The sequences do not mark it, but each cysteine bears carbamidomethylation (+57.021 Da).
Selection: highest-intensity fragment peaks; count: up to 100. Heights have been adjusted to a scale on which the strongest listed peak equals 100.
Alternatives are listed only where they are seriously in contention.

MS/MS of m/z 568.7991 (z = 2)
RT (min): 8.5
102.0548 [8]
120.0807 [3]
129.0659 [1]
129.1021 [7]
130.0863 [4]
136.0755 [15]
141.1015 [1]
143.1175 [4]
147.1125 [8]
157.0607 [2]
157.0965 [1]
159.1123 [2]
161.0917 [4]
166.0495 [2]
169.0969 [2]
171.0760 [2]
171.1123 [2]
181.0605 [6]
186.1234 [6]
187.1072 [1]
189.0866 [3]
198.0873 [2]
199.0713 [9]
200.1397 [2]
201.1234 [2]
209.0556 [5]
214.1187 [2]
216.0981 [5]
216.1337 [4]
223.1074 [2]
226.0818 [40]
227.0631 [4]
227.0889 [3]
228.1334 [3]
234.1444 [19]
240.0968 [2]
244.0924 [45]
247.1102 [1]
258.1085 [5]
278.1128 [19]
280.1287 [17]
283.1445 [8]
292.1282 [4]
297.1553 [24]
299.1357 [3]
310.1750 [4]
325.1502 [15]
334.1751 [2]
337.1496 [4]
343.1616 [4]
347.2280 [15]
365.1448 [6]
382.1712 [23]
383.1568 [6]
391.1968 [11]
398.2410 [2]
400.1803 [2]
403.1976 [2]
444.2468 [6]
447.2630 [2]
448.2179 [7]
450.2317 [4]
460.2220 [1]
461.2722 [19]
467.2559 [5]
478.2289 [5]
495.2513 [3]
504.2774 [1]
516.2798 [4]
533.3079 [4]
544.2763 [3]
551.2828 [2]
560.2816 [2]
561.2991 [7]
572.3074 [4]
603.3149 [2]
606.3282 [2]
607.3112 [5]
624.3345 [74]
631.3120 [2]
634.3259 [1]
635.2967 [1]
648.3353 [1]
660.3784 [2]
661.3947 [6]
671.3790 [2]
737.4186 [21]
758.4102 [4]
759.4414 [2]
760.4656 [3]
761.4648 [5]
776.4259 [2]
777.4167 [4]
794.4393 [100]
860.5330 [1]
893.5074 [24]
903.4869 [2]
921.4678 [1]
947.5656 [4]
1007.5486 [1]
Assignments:
ion	m/z
y_1	147.1125
y_2	234.1444
y_3	347.2280
y_4	461.2722
y_5	624.3345
y_6	737.4186
y_7	794.4393
y_8	893.5074
y_9	1007.5486
y_9^2	504.2774
b_2	244.0924
b_3	343.1616
b_4	400.1803
y_1-18	129.1021
y_1-17	130.0863
y_2-18	216.1337
y_4-17	444.2468
y_5-18	606.3282
y_5-17	607.3112
y_7-18	776.4259
y_7-17	777.4167
b_2-18	226.0818
b_2-17	227.0631
b_3-18	325.1502
b_4-18	382.1712
b_4-17	383.1568
b_5-18	495.2513
a_1	102.0548
a_2	216.0981
p-17^2	560.2816
internal GI-28	143.1175
internal VG	157.0965
internal GI	171.1123
internal NV-28	186.1234
internal NL-28	200.1397
internal LS	201.1234
internal NV	214.1187
internal NL	228.1334
internal YN	278.1128
internal GIY	334.1751
internal IYN	391.1968
internal GIYN	448.2179
internal YNLS	478.2289
immonium Y	136.0755
Peptide call: ENVGIYNLSK - 99%
Mods: none
Molecular formula: C50H81N13O17
Precursor error: -3.2 ppm
Bonds covered: 9 of 9
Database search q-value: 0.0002
Precursor neutral mass: 1135.584 Da
Order not shown by the fragments: none

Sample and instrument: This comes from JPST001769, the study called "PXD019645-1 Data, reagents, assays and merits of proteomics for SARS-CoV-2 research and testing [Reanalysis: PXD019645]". The protease used was trypsin. Run on Orbitrap Fusion Lumos.